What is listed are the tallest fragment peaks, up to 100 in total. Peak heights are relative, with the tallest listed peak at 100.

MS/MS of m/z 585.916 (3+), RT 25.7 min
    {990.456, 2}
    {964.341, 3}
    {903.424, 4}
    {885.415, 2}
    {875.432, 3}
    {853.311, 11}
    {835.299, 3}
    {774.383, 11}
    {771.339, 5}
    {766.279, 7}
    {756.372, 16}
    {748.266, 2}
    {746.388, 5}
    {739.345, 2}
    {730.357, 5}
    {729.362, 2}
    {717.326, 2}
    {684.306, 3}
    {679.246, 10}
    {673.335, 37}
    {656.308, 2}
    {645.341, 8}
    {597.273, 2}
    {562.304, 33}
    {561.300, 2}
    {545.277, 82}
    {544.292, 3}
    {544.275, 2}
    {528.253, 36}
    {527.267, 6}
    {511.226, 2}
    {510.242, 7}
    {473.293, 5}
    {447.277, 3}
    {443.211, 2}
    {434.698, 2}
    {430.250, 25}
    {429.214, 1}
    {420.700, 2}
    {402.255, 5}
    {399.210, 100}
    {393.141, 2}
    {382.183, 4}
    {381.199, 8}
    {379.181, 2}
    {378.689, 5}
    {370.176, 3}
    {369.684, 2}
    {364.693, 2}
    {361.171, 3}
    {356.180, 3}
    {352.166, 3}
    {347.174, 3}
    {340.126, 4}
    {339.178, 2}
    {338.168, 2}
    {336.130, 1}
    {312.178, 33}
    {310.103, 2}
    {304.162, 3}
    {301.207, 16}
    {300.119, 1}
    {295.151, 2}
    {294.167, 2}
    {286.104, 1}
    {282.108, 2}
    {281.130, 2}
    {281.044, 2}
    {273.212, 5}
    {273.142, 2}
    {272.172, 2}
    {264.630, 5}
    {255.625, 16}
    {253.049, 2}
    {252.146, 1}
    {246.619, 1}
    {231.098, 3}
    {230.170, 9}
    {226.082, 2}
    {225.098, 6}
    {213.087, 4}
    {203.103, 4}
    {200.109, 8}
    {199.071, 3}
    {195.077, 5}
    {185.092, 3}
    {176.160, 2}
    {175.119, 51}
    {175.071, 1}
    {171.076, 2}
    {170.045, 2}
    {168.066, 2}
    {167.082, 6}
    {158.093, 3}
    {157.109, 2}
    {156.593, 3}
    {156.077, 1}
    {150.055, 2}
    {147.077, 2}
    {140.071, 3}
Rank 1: (tmt)-AEDQTESSC(triox)ESHR [probable]
Monoisotopic mass: 1754.7216 Da; Backbone bonds with an ion: 12 of 12; Organism: Homo sapiens
Assigned peaks: 175.12 -> y1; 312.18 -> y2; 156.59 -> y2++; 399.21 -> y3; 200.11 -> y3++; 528.25 -> y4; 264.63 -> y4++; 679.25 -> y5; 340.13 -> y5++; 766.28 -> y6; 853.31 -> y7; 301.21 -> b1; 430.25 -> b2; 545.28 -> b3; 673.34 -> b4; 774.38 -> b5; 903.42 -> b6; 990.46 -> b7; 157.11 -> y1-H2O; 158.09 -> y1-NH3; 294.17 -> y2-H2O; 295.15 -> y2-NH3; 381.20 -> y3-H2O; 382.18 -> y3-NH3; 510.24 -> y4-H2O; 511.23 -> y4-NH3; 255.63 -> y4-H2O++; 748.27 -> y6-H2O; 835.30 -> y7-H2O; 964.34 -> y8-H2O; 527.27 -> b3-H2O; 656.31 -> b4-NH3; 756.37 -> b5-H2O; 885.42 -> b6-H2O; 273.21 -> a1; 402.26 -> a2; 645.34 -> a4; 746.39 -> a5; 875.43 -> a6; 147.08 -> SS-CO internal; 175.07 -> SS internal; 203.10 -> TE-CO internal; 213.09 -> TE-H2O internal; 225.10 -> SH internal; 231.10 -> TE internal; 253.05 -> C(triox)E-CO internal; 281.04 -> C(triox)E internal; 230.17 -> cleaved tag

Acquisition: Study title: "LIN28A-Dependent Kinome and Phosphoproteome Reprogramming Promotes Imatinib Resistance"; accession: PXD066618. Species sampled: Homo sapiens. Recorded for this sample: material: cells; medium: IMDM with GlutaMAX and 10% fetal bovine serum; extract: pSer/pThr phosphopeptides (Ti4+-IMAC). Digestion protease: trypsin. Acquired on Q Exactive Plus with HCD.